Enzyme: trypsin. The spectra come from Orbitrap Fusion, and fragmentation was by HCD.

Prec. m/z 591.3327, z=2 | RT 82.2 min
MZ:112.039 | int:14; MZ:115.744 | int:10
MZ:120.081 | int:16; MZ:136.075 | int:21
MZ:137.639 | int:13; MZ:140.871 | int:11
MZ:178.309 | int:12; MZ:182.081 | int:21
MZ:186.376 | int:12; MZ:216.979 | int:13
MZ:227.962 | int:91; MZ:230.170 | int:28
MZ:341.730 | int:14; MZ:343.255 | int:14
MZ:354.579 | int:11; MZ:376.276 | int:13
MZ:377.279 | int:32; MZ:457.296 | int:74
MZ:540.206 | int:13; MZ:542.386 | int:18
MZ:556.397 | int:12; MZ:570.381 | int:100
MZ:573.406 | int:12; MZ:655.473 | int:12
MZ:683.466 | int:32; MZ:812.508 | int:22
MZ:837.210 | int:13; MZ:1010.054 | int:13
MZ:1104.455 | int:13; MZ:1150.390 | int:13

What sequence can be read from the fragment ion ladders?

The precursor has m/z 591.3327 and charge 2+, which gives a neutral mass of 1180.651 Da.

b ladder, read from the N-terminal end, beginning with a proton (1.007):
b1 343.255: +342.248 = L/I with the terminal +229.16
b2 457.296: +114.041 = N
b3 570.381: +113.085 = L/I
b4 683.466: +113.085 = L/I
b5 812.508: +129.042 = E
How far from the last b ion to MH+ minus water? 351.14 = a gap (residues unknown)

The steps fix [TMT6plex]-LNLLE{351.14}, where a mass stands for residues that they leave open. L = Leu or Ile.

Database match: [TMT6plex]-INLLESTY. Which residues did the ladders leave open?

351.14 Da is STY, whose residues add up to 351.143.
Total: 1180.654 Da calculated, 1180.651 Da from the precursor.

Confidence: 99%
Identified fragments: immonium Y (136.08) | y1 (182.08) | cleaved tag (230.17) | b1 (343.26) | b2 (457.30) | a3 (542.39) | b3 (570.38) | a4 (655.47) | b4 (683.47) | b5 (812.51)